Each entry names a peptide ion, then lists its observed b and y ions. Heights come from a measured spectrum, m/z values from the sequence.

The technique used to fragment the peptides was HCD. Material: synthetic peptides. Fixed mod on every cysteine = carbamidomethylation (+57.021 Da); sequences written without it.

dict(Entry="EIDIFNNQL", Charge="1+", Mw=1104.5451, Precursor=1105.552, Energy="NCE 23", peaks=[(260.160, 130, "y2"), (358.161, 90, "b3"), (374.203, 180, "y3"), (471.245, 290, "b4"), (488.246, 519, "y4"), (635.315, 999, "y5"), (732.356, 420, "b6"), (748.399, 230, "y6"), (846.399, 709, "b7"), (863.426, 330, "y7"), (974.458, 869, "b8")])

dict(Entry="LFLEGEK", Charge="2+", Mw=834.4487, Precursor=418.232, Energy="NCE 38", peaks=[(147.113, 999, "y1"), (261.160, 370, "b2"), (276.155, 390, "y2"), (333.177, 999, "y3"), (462.219, 470, "y4"), (575.304, 559, "y5"), (722.372, 250, "y6")])

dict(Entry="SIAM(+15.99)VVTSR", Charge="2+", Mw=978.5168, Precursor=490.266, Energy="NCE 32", peaks=[(175.119, 120, "y1"), (201.123, 480, "b2"), (262.151, 70, "y2"), (272.160, 230, "b3"), (354.689, 100, "y6^2"), (363.199, 300, "y3"), (390.208, 70, "y7^2"), (419.196, 90, "b4"), (462.267, 699, "y4"), (518.264, 20, "b5"), (561.336, 999, "y5"), (708.371, 250, "y6"), (779.408, 689, "y7")])

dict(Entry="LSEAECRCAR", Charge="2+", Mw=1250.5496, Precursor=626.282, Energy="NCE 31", peaks=[(175.119, 340, "y1"), (201.123, 180, "b2"), (246.156, 60, "y2"), (330.166, 50, "b3"), (361.663, 829, "y5^2"), (401.203, 50, "b4"), (406.187, 90, "y3"), (461.703, 999, "y7^2"), (526.224, 60, "y8^2"), (846.377, 70, "b7"), (1077.445, 170, "b9")])

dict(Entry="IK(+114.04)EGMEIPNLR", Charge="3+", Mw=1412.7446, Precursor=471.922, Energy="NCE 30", peaks=[(175.119, 60, "y1"), (243.140, 10, "b3^2"), (250.153, 230, "y4^2"), (288.203, 30, "y2"), (356.229, 20, "b2"), (401.692, 10, "b6^2"), (402.246, 80, "y3"), (485.272, 30, "b3"), (499.299, 999, "y4"), (542.293, 20, "b4"), (612.383, 70, "y5"), (673.334, 90, "b5"), (741.425, 30, "y6"), (802.376, 310, "b6"), (915.460, 20, "b7")])

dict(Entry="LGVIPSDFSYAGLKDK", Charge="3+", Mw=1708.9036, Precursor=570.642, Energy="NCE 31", peaks=[(147.113, 30, "y1"), (171.113, 80, "b2"), (270.181, 230, "b3"), (383.265, 30, "b4"), (390.235, 20, "y3"), (514.774, 10, "y9^2"), (560.340, 60, "y5"), (572.288, 20, "y10^2"), (615.804, 40, "y11^2"), (631.377, 60, "y6"), (664.330, 999, "y12^2"), (720.872, 180, "y13^2"), (770.406, 10, "y14^2"), (794.441, 50, "y7"), (798.917, 50, "y15^2"), (881.473, 70, "y8"), (1028.541, 40, "y9"), (1143.568, 30, "y10"), (1230.600, 60, "y11"), (1327.653, 70, "y12")])

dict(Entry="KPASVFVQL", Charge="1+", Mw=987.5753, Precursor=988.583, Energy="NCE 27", peaks=[(226.155, 30, "b2"), (260.160, 40, "y2"), (297.192, 50, "b3"), (359.229, 20, "y3"), (384.224, 60, "b4"), (483.293, 400, "b5"), (506.297, 20, "y4"), (630.361, 400, "b6"), (692.398, 20, "y6"), (729.429, 999, "b7"), (763.435, 30, "y7"), (857.488, 559, "b8"), (860.488, 130, "y8")])

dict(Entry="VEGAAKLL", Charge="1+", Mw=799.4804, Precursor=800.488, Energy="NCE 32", peaks=[(229.118, 160, "b2"), (286.140, 420, "b3"), (357.177, 480, "b4"), (373.281, 480, "y3"), (428.214, 579, "b5"), (444.318, 170, "y4"), (556.309, 280, "b6"), (572.377, 90, "y6"), (669.393, 999, "b7"), (701.419, 50, "y7")])

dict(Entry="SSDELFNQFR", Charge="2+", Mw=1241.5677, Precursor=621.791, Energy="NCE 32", peaks=[(175.071, 130, "b2"), (175.119, 140, "y1"), (290.098, 180, "b3"), (322.187, 130, "y2"), (419.141, 170, "b4"), (450.246, 110, "y3"), (532.225, 40, "b5"), (564.289, 480, "y4"), (711.357, 999, "y5"), (824.441, 460, "y6"), (953.484, 180, "y7"), (1068.511, 210, "y8")])

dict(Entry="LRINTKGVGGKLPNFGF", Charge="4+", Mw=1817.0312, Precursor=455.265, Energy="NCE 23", peaks=[(166.086, 659, "y1"), (223.108, 252, "y2"), (363.735, 22, "b6^2"), (370.176, 44, "y3"), (375.568, 22, "b11^3"), (392.245, 11, "b7^2"), (413.263, 99, "b12^3"), (441.780, 77, "b8^2"), (445.614, 77, "b13^3"), (470.290, 11, "b9^2"), (483.628, 878, "b14^3"), (484.219, 11, "y4"), (498.801, 22, "b10^2"), (532.651, 417, "b15^3"), (551.658, 999, "b16^3"), (562.849, 66, "b11^2"), (581.272, 55, "y5"), (598.367, 33, "b5"), (619.391, 55, "b12^2"), (694.356, 11, "y6"), (724.938, 11, "b14^2"), (726.462, 22, "b6")])

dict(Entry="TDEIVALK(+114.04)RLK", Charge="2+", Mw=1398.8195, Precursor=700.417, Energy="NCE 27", peaks=[(147.113, 130, "y1"), (217.082, 290, "b2"), (260.197, 40, "y2"), (346.124, 759, "b3"), (416.298, 110, "y3"), (421.782, 50, "y6^2"), (459.209, 470, "b4"), (471.316, 170, "y7^2"), (527.858, 280, "y8^2"), (558.277, 160, "b5"), (570.822, 90, "b9^2"), (592.380, 619, "y9^2"), (627.364, 50, "b10^2"), (629.314, 140, "b6"), (649.893, 130, "y10^2"), (658.436, 230, "y4"), (742.398, 80, "b7"), (771.520, 310, "y5"), (842.557, 999, "y6"), (941.625, 819, "y7"), (1140.637, 90, "b9"), (1183.752, 80, "y9"), (1253.721, 100, "b10")])